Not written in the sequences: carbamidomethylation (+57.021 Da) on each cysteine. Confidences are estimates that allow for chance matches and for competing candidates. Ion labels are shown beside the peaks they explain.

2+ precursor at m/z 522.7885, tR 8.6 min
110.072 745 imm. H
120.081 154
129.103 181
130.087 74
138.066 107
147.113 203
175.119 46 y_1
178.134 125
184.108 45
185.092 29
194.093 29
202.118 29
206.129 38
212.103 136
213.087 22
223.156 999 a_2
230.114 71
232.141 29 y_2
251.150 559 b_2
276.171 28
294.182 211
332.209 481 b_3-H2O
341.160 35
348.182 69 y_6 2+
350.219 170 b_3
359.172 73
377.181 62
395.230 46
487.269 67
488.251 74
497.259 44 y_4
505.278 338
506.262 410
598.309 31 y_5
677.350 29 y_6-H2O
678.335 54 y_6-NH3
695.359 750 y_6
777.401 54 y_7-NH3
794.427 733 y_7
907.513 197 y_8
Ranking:
* HIVPTHQGR	firm, 99%
Theoretical neutral mass: 1043.5625 Da; Explained intensity: 66%; Order not shown by the fragments: H6-Q7

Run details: The enzyme used for digestion was trypsin. Which instrument and fragmentation? Q Exactive HF and HCD.